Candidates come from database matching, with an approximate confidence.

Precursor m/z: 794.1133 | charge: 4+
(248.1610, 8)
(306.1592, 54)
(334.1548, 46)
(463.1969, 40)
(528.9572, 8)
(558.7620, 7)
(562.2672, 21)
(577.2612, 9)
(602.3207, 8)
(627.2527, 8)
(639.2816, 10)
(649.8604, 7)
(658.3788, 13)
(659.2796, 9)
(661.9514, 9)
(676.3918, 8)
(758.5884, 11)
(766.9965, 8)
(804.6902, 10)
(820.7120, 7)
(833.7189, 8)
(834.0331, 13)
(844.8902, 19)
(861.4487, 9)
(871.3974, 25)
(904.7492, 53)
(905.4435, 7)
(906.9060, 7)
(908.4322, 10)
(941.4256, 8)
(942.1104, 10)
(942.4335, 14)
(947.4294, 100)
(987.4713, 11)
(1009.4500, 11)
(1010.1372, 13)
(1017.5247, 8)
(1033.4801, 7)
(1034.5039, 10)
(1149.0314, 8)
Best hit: FWEVISDEH(cam)GIDPTGTYHGDSDLQLER 25%; FWEVISDE(cam)HGIDPTGTYHGDSDLQLER 5%; none of these 70%
Precursor neutral mass: 3172.424 Da
Assignments (top candidate): 306.1592 a2, 334.1548 b2, 463.1969 b3, 562.2672 b4, 658.3788 y5, 804.6902 y21 3+, 833.7189 y22 3+, 844.8902 y15 2+, 871.3974 y23 3+, 947.4294 y25 3+, 987.4713 y18 2+, 1009.4500 y26 3+, 1149.0314 y20 2+

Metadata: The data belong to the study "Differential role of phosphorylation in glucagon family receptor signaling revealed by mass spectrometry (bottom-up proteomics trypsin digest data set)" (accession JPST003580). The material is from Homo sapiens. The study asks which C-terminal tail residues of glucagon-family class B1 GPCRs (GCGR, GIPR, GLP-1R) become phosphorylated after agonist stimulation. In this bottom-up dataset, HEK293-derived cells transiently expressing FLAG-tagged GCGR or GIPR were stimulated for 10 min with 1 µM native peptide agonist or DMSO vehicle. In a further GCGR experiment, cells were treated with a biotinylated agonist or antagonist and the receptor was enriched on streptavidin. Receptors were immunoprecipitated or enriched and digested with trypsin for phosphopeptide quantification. The sample: strain: FreeStyle 293-F; material: cells; treatment: glucagon (1-29); dose: 1 µM; time: 10 min. The enzyme used for digestion was trypsin.